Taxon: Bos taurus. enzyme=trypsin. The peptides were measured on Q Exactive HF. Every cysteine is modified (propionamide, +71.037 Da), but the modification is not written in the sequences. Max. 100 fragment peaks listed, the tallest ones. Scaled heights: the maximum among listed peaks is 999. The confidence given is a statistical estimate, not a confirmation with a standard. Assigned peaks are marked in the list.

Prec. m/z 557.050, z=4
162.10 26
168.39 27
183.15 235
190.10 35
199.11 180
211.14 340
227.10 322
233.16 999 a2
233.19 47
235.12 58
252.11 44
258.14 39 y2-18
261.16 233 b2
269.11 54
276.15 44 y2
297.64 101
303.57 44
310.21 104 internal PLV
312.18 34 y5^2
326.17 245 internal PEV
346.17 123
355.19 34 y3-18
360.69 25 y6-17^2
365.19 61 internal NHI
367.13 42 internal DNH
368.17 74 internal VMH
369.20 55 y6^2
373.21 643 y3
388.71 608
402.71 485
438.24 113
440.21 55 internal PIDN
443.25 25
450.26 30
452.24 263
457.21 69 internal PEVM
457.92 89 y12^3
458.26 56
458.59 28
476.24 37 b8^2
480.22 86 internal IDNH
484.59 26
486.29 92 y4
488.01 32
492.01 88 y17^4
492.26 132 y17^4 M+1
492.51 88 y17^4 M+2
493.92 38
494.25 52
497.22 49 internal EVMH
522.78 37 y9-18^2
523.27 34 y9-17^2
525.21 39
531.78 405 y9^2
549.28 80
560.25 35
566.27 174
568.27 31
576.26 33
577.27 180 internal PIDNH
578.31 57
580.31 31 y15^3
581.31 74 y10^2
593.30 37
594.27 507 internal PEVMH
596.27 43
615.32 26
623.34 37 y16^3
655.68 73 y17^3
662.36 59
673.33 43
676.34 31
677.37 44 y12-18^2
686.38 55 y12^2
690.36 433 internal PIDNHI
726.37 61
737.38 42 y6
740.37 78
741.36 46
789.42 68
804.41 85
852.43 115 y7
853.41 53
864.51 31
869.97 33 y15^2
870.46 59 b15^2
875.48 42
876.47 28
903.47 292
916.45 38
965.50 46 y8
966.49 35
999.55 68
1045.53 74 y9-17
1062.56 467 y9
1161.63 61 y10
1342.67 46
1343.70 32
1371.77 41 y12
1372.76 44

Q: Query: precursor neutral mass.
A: 2224.171 Da [(m/z − 1.00728) × 4].

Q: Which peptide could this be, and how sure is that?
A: IFPEVMHPLVPIDNHIPEK [99%]